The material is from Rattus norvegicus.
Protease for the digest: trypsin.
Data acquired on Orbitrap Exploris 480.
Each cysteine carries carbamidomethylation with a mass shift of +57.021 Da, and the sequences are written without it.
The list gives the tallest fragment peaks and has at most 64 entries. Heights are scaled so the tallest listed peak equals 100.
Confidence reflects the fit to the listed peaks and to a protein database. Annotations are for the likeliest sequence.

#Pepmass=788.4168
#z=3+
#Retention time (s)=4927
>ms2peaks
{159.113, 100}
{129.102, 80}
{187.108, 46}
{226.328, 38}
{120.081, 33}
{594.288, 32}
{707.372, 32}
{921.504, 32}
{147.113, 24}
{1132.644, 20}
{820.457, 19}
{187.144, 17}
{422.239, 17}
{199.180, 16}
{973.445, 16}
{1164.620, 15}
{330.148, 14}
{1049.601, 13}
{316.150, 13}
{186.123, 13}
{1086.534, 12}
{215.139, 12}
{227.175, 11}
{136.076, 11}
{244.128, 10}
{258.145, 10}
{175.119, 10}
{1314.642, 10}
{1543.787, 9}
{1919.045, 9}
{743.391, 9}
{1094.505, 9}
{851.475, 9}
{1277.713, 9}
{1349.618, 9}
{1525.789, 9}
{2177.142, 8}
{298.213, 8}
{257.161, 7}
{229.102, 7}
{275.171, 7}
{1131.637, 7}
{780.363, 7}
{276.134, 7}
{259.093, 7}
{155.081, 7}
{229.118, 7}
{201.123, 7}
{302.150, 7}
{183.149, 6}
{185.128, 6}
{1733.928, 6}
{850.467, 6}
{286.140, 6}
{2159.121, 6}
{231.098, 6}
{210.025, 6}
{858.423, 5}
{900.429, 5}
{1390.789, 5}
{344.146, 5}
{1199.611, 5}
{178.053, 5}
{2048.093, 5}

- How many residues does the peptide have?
  The peptide has 21 residues.

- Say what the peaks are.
  120.081 is F immonium, 129.102 is y1-H2O, 147.113 is y1, 159.113 is a2, 186.123 is internal GK, 187.108 is b2, 187.144 is internal TI-CO, 199.180 is internal IL-CO, 201.123 is internal VE-CO, 215.139 is internal TI, 227.175 is internal IL, 229.118 is internal VE, 231.098 is internal EE-CO, 244.128 is internal DK, 257.161 is y2-H2O, 258.145 is y2-NH3, 259.093 is internal EE, 275.171 is y2, 276.134 is internal FQ, 286.140 is internal IGD, 316.150 is b3, 344.146 is internal IDD, 422.239 is y3, 594.288 is y5, 707.372 is y6, 743.391 is b7, 820.457 is y7, 858.423 is b8, 921.504 is y8, 973.445 is b9, 1049.601 is y9, 1086.534 is b10, 1164.620 is y10, 1199.611 is b11, 1277.713 is y11, 1314.642 is b12, 1390.789 is y12, 1525.789 is b14-H2O, 1543.787 is b14, 1733.928 is y15, 1919.045 is y17, 2048.093 is y18, 2159.121 is y19-H2O, 2177.142 is y19

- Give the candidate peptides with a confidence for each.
  1. SVEEGKIDDILDKTIIGDFQK (very high, 99%)

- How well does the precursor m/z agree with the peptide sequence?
  The m/z should be 788.4162 in theory, so the error is +0.8 ppm.

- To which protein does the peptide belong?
  Synapse-associated protein 1 (Syap1, A6K2N4), residues 95 to 115.

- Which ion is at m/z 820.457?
  Ion: y7. m/z: 820.457. Corresponds to the last 7 residues (IIGDFQK), charge 1+.